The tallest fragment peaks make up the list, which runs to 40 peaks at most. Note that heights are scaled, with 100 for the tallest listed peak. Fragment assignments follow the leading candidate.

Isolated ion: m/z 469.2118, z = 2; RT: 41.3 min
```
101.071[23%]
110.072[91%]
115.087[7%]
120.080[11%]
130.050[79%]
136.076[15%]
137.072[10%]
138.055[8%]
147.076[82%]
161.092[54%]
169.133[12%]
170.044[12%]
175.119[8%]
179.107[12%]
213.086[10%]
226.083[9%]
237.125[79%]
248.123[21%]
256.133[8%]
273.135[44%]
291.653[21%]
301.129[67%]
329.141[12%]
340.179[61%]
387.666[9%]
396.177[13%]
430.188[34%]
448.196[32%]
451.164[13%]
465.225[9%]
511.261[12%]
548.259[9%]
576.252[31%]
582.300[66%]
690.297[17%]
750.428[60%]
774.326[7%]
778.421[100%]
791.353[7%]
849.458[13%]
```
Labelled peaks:
  101.071 immonium Q
  110.072 immonium H
  120.080 immonium F
  130.050 y1-17
  136.076 immonium Y
  147.076 y1
  248.123 y2
  273.135 a2
  301.129 b2
  387.666 b6-17^2
  396.177 b6^2
  430.188 b3-18
  448.196 b3
  548.259 a4
  576.252 b4
  690.297 b5
  774.326 b6-17
  791.353 b6
What it could be:
1. HYFQNTQ	95%
Mods: none; Chemical formula: C42H56N12O13; Precursor error: +0.1 ppm; Explained intensity: 50%; Bond coverage: 5 of 6; Order taken from the database: H1-Y2

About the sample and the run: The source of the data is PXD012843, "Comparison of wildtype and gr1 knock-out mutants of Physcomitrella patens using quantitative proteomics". The sample is from Physcomitrium patens. Conditions of this sample: material: protonema; treatment: high light; time: 1 h; mixed genotypes: wild type background (plastid roGFP2 sensor line) and gr1 knockout. Digestion: trypsin. For these measurements the instrument was Q Exactive and fragmentation was done by HCD.